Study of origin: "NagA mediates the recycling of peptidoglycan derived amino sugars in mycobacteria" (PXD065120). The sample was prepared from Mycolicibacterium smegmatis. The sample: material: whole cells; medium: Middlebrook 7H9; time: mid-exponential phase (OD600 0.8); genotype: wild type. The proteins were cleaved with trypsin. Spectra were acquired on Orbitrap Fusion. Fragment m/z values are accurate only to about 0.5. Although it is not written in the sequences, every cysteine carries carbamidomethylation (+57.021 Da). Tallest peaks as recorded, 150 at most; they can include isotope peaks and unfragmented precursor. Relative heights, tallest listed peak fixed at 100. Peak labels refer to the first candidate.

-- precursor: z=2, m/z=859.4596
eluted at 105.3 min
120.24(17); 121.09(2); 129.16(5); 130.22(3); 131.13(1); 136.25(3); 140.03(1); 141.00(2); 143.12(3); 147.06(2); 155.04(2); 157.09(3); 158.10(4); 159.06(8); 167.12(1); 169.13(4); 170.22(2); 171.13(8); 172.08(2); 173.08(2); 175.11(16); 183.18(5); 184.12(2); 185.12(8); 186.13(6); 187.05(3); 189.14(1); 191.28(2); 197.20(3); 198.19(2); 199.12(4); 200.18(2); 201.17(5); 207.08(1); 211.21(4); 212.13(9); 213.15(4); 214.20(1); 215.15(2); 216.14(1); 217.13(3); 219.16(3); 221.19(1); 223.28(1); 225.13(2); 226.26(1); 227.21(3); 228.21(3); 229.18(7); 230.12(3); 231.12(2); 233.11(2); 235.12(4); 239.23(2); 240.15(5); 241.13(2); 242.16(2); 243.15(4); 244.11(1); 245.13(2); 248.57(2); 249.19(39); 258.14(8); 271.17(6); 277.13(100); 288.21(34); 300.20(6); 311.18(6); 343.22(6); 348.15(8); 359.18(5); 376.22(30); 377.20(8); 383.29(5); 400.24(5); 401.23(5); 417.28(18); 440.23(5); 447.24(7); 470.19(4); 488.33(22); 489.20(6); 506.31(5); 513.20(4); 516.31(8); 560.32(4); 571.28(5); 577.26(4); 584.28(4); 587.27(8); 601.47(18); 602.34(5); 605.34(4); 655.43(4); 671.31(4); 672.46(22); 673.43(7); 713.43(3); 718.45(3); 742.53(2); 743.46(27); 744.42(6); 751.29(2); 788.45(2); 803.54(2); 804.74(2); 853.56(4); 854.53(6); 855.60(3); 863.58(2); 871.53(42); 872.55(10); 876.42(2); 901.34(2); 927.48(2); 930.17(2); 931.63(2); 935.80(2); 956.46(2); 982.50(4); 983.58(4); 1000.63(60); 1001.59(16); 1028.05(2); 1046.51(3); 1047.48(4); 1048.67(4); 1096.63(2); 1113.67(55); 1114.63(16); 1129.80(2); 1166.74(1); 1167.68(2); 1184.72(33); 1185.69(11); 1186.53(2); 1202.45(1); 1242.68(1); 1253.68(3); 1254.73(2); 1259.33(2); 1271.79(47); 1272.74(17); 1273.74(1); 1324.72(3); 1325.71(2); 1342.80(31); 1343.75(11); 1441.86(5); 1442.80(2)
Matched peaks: 175.11: y1 | 288.21: y2 | 417.28: y3 | 488.33: y4 | 601.47: y5 | 672.46: y6 | 743.46: y7 | 871.53: y8 | 1000.63: y9 | 1113.67: y10 | 1184.72: y11 | 1271.79: y12 | 1342.80: y13 | 1441.86: y14 | 277.13: b2 | 376.22: b3 | 447.24: b4 | 605.34: b6 | 718.45: b7 | 1046.51: b10 | 158.10: y1-NH3 | 271.17: y2-NH3 | 400.24: y3-NH3 | 655.43: y6-NH3 | 853.56: y8-H2O | 854.53: y8-NH3 | 982.50: y9-H2O | 1096.63: y10-NH3 | 1167.68: y11-NH3 | 1253.68: y12-H2O | 1324.72: y13-H2O | 516.31: b5-H2O | 587.27: b6-H2O | 249.19: a2 | 348.15: a3 | 506.31: a5 | 577.26: a6 | 377.20: b3 isotope | 489.20: y4 isotope | 602.34: y5 isotope | 673.43: y6 isotope | 744.42: y7 isotope | 855.60: y8-NH3 isotope | 872.55: y8 isotope | 1001.59: y9 isotope | 1114.63: y10 isotope | 1185.69: y11 isotope | 1272.74: y12 isotope | 1343.75: y13 isotope | 1442.80: y14 isotope
Interpretation: FEVASALEQAALAELR
How sure: high, 99%
Calculated mass: 1716.9046 Da
Bonds covered: 14 of 15
Source protein: citrate synthase (unknown stereospecificity) (MSMEG_5676, A0R421)
Residues: 275-290
Protein's organism: Mycolicibacterium smegmatis
Residues the ladder does not order: F1-E2